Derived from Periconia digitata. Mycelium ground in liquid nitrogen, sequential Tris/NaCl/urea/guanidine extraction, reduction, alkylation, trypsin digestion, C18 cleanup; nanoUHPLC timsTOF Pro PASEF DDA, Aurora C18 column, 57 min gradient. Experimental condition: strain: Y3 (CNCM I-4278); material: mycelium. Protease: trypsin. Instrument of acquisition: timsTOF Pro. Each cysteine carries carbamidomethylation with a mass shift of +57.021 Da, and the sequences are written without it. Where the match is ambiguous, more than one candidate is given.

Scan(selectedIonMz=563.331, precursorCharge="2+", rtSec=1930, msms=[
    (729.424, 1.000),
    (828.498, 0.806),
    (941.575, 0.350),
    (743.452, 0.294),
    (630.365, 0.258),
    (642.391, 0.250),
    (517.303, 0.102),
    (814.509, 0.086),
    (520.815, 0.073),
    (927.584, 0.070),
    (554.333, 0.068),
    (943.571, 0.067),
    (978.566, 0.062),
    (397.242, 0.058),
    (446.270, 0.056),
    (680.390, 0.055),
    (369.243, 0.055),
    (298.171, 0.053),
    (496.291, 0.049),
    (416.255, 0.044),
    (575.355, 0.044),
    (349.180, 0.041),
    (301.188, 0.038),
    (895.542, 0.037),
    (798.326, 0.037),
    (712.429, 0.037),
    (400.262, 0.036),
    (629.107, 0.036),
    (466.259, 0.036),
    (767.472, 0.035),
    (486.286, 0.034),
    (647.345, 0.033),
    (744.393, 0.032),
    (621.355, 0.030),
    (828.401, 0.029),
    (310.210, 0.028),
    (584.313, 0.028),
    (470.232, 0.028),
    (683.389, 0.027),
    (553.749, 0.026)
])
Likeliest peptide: SPLVVRLDAR
Confidence: 65%
Other contenders: -
Precursor neutral mass: 1124.647 Da
Interpreted peaks: 298.171 (b3), 310.210 (internal PLV), 369.243 (a4), 397.242 (b4), 554.333 (prec-H2O(2+)), 630.365 (y5), 729.424 (y6), 828.498 (y7), 941.575 (y8)